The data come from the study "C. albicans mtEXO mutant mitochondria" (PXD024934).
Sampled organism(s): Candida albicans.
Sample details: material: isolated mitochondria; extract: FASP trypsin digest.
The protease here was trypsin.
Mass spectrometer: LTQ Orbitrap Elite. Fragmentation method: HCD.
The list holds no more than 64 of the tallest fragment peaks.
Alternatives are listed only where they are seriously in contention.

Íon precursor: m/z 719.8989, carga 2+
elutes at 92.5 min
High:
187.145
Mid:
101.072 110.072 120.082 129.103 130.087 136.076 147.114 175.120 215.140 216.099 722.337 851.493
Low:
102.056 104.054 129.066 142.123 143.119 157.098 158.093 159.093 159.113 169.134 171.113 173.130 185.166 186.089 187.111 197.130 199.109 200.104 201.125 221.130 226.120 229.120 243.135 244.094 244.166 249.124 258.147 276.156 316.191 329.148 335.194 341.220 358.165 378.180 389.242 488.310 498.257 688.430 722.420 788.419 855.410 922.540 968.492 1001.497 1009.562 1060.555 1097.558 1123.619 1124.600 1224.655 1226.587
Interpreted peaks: 102.056 [immonium E]; 129.103 [y1-H2O]; 130.087 [y1-NH3]; 136.076 [immonium Y]; 147.114 [y1]; 173.130 [internal SL-CO]; 187.145 [a2]; 197.130 [b2-H2O]; 201.125 [internal SL]; 215.140 [b2]; 216.099 [internal TN]; 243.135 [internal LE]; 258.147 [y2-H2O]; 276.156 [y2]; 316.191 [b3]; 389.242 [y3]; 488.310 [y4]; 688.430 [y6]; 851.493 [y7]; 1009.562 [y9]; 1224.655 [y11]
Best hit: TLTNSAYSLVLEK (0.99)
PTMs: none
Molecular formula: C64H107N15O22
Theoretical neutral mass: 1437.7715 Da
Precursor mass error: +8.2 ppm
Intensity explained: 54%
Bonds covered: 9 of 12
Species: Candida albicans
Measured neutral mass: 1437.783 Da
Order taken from the database: T1-L2, S5-A6, S8-L9